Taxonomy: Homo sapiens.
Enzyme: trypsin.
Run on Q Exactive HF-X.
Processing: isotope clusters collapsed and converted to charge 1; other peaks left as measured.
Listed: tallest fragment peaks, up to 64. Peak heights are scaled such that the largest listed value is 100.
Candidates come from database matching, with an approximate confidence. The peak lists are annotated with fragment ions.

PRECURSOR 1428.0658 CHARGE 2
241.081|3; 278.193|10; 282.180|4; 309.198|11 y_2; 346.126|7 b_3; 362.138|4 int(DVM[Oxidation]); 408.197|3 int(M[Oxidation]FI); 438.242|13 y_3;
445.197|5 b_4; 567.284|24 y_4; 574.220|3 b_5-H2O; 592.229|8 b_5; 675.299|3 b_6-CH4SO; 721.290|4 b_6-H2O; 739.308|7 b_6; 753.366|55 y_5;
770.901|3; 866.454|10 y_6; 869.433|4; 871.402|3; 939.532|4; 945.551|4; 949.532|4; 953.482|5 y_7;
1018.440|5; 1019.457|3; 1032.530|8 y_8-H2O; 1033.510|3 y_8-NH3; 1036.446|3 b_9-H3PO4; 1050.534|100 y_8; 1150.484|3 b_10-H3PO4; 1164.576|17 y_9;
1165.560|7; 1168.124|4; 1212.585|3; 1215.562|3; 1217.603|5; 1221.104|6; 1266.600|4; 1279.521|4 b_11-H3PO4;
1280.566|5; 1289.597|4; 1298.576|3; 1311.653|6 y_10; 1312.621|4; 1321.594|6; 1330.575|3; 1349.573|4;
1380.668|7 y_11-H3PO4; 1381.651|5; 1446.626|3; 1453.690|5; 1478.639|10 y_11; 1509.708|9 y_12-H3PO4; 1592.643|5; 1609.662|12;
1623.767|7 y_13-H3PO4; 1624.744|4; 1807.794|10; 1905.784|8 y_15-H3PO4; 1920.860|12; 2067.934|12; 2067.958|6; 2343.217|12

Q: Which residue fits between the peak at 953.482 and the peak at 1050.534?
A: The observed gap, 97.052, agrees with the residue mass of proline (P), 97.053.

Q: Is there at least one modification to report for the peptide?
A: Yes, report oxidation on M5, phosphorylation on S8, phosphorylation on S12 and a heavy SILAC label on R22.

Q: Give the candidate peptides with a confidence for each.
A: TEDVM[Oxidation]FIS[Phospho]DNES[Phospho]FNPSLWEEQR[Label:13C(6)] [0.99]

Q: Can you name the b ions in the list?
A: b3, b4, b5 and b6.

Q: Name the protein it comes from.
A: Erbin (ERBIN, Q96RT1), residues 433 to 454.

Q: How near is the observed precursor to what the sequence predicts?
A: By calculation the m/z is 1428.0662, which means an error of -0.3 ppm.

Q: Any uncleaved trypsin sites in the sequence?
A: No, none.